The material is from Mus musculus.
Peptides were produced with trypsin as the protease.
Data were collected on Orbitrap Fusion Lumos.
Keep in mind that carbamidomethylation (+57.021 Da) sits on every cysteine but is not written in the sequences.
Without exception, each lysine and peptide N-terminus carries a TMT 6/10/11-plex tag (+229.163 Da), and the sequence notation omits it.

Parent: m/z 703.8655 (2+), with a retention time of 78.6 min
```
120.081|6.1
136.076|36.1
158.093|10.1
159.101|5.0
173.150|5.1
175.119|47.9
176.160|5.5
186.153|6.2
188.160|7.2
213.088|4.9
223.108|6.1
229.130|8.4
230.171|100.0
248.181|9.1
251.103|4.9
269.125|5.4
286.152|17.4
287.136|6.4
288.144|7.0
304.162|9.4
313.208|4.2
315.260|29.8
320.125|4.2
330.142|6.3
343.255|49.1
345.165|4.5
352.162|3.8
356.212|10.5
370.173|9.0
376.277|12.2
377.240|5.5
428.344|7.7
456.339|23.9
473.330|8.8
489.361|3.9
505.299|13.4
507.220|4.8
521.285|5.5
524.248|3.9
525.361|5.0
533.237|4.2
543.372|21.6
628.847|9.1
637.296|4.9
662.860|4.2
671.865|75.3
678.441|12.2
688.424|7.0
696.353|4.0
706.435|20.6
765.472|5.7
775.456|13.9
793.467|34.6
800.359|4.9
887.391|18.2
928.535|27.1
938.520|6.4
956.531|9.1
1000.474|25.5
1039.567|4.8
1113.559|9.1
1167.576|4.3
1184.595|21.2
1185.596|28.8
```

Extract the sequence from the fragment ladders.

The precursor m/z of 703.8655 at charge 2+ translates to a neutral mass of 1405.716 Da.

b series, read from the N-terminus, beginning at a proton (1.007):
b1 343.255: +342.248 = L/I with the terminal +229.16
b2 456.339: +113.084 = L/I
b3 543.372: +87.033 = S
b4 706.435: +163.063 = Y
b5 793.467: +87.032 = S
b6 956.531: +163.064 = Y
Spacing between the final b ion and MH+ minus water: 432.18 = a gap, not read here

Reading, N- to C-terminus: LLSYSY[gap 432.18] (unresolved stretches are given as masses). Leu and Ile weigh the same, so both are written L.

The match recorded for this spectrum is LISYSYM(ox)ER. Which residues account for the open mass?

M(ox)ER weighs 432.179, for the gap of 432.18.
Peptide mass: 1405.711 Da (calculated).

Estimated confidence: 99%
Ion assignments: y1 = 175.119; y2 = 304.162; b1 = 343.255; b2 = 456.339; b3 = 543.372; b4 = 706.435; b5 = 793.467; b6 = 956.531; y1-NH3 = 158.093; y2-H2O = 286.152; y2-NH3 = 287.136; y5-CH4SO = 637.296; y6-CH4SO = 800.359; y7-CH4SO = 887.391; y8-CH4SO = 1000.474; b3-H2O = 525.361; b4-H2O = 688.424; b5-H2O = 775.456; b6-H2O = 938.520; b7-CH4SO = 1039.567; a1 = 315.260; a2 = 428.344; a4 = 678.441; a5 = 765.472; a6 = 928.535; precursor-CH4SO²⁺ = 671.865; Imm-Y = 136.076; cleaved tag = 230.171